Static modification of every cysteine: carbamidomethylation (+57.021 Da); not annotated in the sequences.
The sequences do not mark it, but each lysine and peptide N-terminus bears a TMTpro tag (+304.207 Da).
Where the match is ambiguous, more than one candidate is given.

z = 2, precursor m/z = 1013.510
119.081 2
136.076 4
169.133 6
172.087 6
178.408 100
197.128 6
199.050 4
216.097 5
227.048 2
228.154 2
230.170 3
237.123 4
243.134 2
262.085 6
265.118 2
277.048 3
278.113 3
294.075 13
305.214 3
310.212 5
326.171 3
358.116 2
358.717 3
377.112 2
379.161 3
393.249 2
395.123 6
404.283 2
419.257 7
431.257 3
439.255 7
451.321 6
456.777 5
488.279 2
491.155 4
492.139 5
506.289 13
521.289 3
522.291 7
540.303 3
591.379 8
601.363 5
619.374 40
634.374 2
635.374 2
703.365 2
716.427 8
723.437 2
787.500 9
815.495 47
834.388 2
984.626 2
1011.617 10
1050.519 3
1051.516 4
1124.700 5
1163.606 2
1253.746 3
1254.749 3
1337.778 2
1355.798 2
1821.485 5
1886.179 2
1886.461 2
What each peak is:
* 294.08 = y2 +CD
* 395.12 = y3 +T
* 419.26 = b1 +N
* 506.29 = b2 +S
* 619.37 = b3 +L
* 716.43 = b4 +P
* 815.50 = b5 +V
* 1011.62 = b7 +PV
* 1124.70 = b8 +L
* 1253.75 = b9 +E
* 377.11 = y3-H2O
* 491.16 = y4-H2O
* 492.14 = y4-NH3
* 488.28 = b2-H2O
* 601.36 = b3-H2O
* 591.38 = a3
* 787.50 = a5
* 169.13 = int. PV-CO
* 197.13 = int. PV
* 216.10 = int. NT
* 237.12 = int. TY-CO
* 243.13 = int. LE
* 262.09 = int. TC
* 265.12 = int. TY
* 278.11 = int. YN
* 310.21 = int. LPV
* 379.16 = int. TYN
* 393.25 = int. PVPV
* 439.26 = int. PVLE
* 540.30 = int. PVLET
* 635.37 = int. PVPVLE
* 703.37 = int. PVLETY
* 136.08 = immonium Y
* 305.21 = tag ion
* 1254.75 = b9 13C
Candidate: NSLPVPVLETYNTCD [0.99]
Chemical formula: C82[13C]7H141N19[15N]2O30S
Calculated monoisotopic mass: 2025.0049 Da
Explained intensity: 58%
Backbone bonds with an ion: 10 of 14
Species: Homo sapiens
Precursor neutral mass: 2025.005 Da

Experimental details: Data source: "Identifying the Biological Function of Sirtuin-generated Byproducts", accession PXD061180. Source species: Homo sapiens. Conditions of this sample: strain: HCT116; material: cell lysate; extract: soluble fraction after 48-58 °C heat gradient; multiplexed treatments: water control, O-acetyl-ADP-ribose, ADP-ribose, nicotinamide, NAD, AMP (1 mM each). The proteins had been digested by trypsin. Setup: Orbitrap Fusion Lumos, HCD.